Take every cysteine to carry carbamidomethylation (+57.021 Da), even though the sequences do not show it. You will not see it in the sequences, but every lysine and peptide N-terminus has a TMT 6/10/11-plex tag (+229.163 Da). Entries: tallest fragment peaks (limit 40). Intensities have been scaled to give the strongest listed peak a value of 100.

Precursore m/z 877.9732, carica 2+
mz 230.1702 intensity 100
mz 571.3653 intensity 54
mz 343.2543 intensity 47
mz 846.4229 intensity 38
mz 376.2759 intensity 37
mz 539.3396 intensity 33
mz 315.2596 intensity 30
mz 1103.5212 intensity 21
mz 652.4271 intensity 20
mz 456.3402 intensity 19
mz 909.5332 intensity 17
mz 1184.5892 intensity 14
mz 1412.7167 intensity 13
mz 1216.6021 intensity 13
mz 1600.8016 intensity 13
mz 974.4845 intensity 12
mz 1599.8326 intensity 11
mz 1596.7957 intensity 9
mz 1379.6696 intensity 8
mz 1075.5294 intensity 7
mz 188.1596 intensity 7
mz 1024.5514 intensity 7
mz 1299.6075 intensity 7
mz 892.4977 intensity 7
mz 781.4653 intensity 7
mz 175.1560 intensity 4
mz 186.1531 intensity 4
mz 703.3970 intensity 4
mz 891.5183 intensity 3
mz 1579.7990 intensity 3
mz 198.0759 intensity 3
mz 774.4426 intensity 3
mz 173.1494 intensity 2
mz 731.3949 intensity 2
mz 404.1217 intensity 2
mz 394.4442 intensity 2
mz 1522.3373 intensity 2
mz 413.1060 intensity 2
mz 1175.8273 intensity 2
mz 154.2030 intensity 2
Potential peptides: {"LLDCDQELYK": "confident, 99%"}
Mods: only the fixed ones
Chemical formula: C72[13C]8H129N15[15N]2O24S
Monoisotopic mass: 1753.9326 Da
Precursor error: -0.4 ppm
Matched intensity: 86%
Bond coverage: 9 of 9
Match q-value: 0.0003
Protein: G protein-coupled receptor kinase 3 (GRK3, P35626)
Position in protein: 498-507
Protein's organism: Homo sapiens
Observed mass: 1753.932 Da
Residues the ladder does not order: none
Assignments:
ion	m/z
whole tag	230.1702
b3	571.3653
b1	343.2543
b5	846.4229
y1	376.2759
y2	539.3396
a1	315.2596
b7	1103.5212
y3	652.4271
b2	456.3402
y5	909.5332
y7	1184.5892
b8	1216.6021
b6	974.4845
b9	1379.6696
a7	1075.5294
y6	1024.5514
y8	1299.6075
y5-NH3	892.4977
y4	781.4653
a4	703.3970
y5-H2O	891.5183
b4	731.3949
CDQ internal	404.1217

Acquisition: The sample was obtained from Homo sapiens. The sample: material: lysate mix of HEK293, K-562, HepG2 cells and placenta; method: kinobeads pull-down, TMT labelled. Protease: trypsin.